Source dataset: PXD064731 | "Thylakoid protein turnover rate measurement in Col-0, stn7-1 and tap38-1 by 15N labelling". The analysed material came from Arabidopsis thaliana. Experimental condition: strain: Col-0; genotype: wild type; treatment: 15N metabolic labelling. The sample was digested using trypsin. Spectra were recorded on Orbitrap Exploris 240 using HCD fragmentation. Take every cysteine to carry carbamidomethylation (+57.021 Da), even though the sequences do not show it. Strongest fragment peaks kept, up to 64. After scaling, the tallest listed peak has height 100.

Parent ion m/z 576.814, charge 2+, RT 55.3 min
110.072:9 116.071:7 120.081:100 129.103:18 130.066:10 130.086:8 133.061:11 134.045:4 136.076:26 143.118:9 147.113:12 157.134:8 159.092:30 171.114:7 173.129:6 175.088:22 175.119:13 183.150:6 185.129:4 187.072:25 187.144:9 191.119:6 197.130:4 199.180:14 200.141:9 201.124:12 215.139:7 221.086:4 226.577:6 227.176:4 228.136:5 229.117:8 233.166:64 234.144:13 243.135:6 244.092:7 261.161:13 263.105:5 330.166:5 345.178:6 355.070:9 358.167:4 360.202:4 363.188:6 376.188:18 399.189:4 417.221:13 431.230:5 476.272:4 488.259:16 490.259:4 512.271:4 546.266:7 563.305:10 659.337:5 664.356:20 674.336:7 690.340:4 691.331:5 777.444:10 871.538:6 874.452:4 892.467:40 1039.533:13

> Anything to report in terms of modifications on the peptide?
Nope.

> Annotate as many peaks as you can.
147.113 y(1) +K
234.144 y(2) +S
363.188 y(3) +E
476.272 y(4) +L
563.305 y(5) +S
664.356 y(6) +T
777.444 y(7) +L
892.467 y(8) +D
1039.533 y(9) +F
261.161 b(2) +LF
376.188 b(3) +D
129.103 y(1)-H2O
130.086 y(1)-NH3
345.178 y(3)-H2O
874.452 y(8)-H2O
659.337 b(6)-H2O
233.166 a(2)
173.129 SL-CO internal
187.144 LT-CO internal
197.130 LT-H2O internal
201.124 SL internal
215.139 LT internal
229.117 DL internal
243.135 LE internal
263.105 FD internal
330.166 DLT internal
120.081 Imm-F

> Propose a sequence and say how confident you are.
LFDLTSLESK, firm, 99%

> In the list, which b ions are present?
b2 and b3.

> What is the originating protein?
ABC transporter B family member 29, chloroplastic (ABCB29, Q9LZB8), residues 370 to 379 (not unique: other genes encoding it, 1).

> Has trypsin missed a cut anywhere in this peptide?
Missed sites: 0.

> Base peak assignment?
Ion: Imm-F. m/z: 120.081. Corresponds to the immonium ion of phenylalanine.